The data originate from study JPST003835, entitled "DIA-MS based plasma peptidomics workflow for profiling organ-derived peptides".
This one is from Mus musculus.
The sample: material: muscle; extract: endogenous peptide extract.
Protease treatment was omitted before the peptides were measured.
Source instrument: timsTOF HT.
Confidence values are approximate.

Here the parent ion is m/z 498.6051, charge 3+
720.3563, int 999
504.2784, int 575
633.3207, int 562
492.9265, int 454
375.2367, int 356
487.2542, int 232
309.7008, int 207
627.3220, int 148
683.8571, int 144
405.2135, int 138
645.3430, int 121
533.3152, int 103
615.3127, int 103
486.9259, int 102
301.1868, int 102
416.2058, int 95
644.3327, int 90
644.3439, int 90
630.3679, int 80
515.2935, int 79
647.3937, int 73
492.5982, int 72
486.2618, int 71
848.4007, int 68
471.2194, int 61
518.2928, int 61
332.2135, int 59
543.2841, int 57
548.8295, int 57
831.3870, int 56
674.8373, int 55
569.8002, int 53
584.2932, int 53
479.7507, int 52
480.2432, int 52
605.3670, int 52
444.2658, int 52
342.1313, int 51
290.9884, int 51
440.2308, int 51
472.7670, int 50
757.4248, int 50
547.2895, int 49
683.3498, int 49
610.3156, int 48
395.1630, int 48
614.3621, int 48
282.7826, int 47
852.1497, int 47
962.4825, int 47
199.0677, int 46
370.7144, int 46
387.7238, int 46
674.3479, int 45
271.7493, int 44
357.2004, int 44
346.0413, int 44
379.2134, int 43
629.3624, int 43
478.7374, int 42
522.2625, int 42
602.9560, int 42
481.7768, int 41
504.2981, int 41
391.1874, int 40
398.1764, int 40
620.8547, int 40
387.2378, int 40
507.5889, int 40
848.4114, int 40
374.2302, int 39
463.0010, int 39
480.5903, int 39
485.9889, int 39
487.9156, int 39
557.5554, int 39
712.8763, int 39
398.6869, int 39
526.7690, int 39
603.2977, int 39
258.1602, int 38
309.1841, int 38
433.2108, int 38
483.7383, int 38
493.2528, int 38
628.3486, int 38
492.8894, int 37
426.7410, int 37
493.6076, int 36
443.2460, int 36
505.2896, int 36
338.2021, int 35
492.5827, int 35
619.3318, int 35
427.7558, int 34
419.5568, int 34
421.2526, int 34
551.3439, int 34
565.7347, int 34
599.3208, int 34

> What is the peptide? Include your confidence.
KEKFLQSEETVR
Match confidence: 0.99
Competing matches: n/a

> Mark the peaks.
y3	375.24
y4	504.28
y5	633.32
y6	720.36
y7	848.41
y11(2+)	683.35
b4	533.32
b6(2+)	387.72
y4-18	486.26
y4-17	487.25
y5-18	615.31
y7-17	831.39
y10-17(2+)	610.32
y11-18(2+)	674.35
y11-17(2+)	674.84
b4-18	515.29
b5-17	629.36
b6-17	757.42
b6-17(2+)	379.21
p-18(3+)	492.60
p-17(3+)	492.93
int. EKF	405.21

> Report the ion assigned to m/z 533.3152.
m/z 533.3152 corresponds to b4, i.e. the first 4 residues (KEKF), charge 1+.

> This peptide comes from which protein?
Seminal vesicle secretory protein 4 (Svs4, P18419), residues 25 to 36.

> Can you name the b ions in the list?
b4 and b6.

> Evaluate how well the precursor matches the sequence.
Calculated m/z 498.6035 implies an error of +3.3 ppm.